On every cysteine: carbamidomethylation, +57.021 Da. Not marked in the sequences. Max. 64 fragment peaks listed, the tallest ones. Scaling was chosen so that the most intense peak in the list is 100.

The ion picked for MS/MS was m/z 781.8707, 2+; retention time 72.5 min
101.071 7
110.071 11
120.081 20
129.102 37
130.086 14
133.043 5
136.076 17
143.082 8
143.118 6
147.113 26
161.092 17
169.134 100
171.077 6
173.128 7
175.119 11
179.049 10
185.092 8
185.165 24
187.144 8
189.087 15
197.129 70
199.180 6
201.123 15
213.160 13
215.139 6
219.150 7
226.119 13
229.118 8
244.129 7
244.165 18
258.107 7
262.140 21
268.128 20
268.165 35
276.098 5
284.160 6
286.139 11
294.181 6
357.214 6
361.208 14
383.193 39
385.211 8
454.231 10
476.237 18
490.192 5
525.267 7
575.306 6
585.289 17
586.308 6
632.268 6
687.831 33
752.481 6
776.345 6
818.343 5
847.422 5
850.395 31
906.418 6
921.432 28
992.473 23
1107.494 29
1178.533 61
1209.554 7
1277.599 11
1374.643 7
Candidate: TSPVADAAGW[Dioxidation]VDVDK (very likely, 90%)
Backbone bonds with an ion: 12 of 14
Marked peaks:
- 1178.533: y(11)
- 383.193: int PVAD
- 129.102: y(1)-18
- 268.165: int PVA
- 687.831: y(13)(2+)
- 850.395: y(7)
- 1107.494: y(10)
- 921.432: y(8)
- 147.113: y(1)
- 992.473: y(9)
- 262.140: y(2)
- 268.128: b(3)-18
- 476.237: y(4)
- 161.092: a(2)
- 189.087: b(2)
- 130.086: y(1)-17
- 361.208: y(3)
- 1277.599: y(12)
- 286.139: b(3)
- 454.231: int PVADA
- 385.211: b(4)
- 258.107: int ADA
- 525.267: int PVADAA
- 244.129: y(2)-18
- 1374.643: y(13)
- 357.214: a(4)
- 575.306: y(5)
- 776.345: y(6)-17
- 284.160: int SPV
- 171.077: b(2)-18
- 490.192: int GW[Dioxidation]VD

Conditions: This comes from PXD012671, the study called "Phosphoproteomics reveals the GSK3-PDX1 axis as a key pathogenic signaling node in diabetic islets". Species listed for the study: Homo sapiens and Mus musculus. Sample details: material: pancreatic islets. Digestion was done with trypsin. Instrument and fragmentation method: Q Exactive, HCD.